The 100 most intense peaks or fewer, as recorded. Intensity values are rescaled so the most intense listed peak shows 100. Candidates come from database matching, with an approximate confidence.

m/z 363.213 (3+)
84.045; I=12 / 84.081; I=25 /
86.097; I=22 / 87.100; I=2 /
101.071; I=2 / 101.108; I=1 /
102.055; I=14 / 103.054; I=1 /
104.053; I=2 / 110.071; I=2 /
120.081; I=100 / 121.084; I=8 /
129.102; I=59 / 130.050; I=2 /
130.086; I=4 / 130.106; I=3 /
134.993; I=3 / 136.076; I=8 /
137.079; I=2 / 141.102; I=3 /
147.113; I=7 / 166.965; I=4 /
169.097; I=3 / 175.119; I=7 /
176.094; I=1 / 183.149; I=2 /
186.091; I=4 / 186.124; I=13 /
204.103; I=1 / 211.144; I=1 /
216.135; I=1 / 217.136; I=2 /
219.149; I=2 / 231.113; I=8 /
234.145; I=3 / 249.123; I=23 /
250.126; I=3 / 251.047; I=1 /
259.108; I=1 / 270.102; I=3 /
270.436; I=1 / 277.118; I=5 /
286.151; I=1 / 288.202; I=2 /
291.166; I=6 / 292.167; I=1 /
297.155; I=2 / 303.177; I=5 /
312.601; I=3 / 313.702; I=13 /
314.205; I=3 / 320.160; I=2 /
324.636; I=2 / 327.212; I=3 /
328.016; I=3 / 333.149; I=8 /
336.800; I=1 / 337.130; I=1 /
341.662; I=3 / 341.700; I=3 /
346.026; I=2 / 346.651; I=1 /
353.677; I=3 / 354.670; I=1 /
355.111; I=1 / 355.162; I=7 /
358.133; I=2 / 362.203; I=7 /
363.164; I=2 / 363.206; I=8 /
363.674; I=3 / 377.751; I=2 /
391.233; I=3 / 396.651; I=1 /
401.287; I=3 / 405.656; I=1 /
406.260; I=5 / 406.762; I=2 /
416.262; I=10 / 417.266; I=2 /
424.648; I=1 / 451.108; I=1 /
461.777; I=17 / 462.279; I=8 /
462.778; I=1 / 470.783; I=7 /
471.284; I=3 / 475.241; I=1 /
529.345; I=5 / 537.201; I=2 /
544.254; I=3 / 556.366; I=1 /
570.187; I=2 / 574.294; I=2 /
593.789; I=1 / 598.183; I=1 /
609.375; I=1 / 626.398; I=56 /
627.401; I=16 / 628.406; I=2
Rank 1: FEGKPLLQR (near certain, 99%)
PTMs: none; Molecular formula: C50H82N14O13; Theoretical neutral mass: 1086.6186 Da; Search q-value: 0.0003; Protein: BolA-like protein 2 (BOLA2, Q9H3K6); Residues: 44-52; Taxon: Homo sapiens; Neutral mass: 1086.617 Da; Residues the ladder does not order: none
Peak labels:
84.045  imm. E-H2O
84.081  imm. K-NH3
86.097  imm. L/I
87.100  imm. L/I+i
101.071  imm. Q
101.108  imm. K
102.055  imm. E
120.081  imm. F
121.084  imm. F+i
175.119  y1
183.149  int. PL-CO
186.124  int. GK
211.144  int. PL
249.123  a2
250.126  a2+i
259.108  b2-H2O
277.118  b2
286.151  y2-NH3
303.177  y2
313.702  y5(2+)
314.205  y5(2+)+i
377.751  y6(2+)
406.260  y7(2+)
406.762  y7(2+)+i
416.262  y3
417.266  y3+i
461.777  y8-H2O(2+)
462.279  y8-H2O(2+)+i
462.778  y8-H2O(2+)+2i
470.783  y8(2+)
471.284  y8(2+)+i
529.345  y4
609.375  y5-NH3
626.398  y5
627.401  y5+i
628.406  y5+2i

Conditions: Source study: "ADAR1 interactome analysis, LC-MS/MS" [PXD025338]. The sample derives from Homo sapiens. Experimental condition: strain: HEK-293T; material: cells. Enzymatic digestion was performed using trypsin. Fragmentation was carried out by HCD, with Q Exactive as the instrument.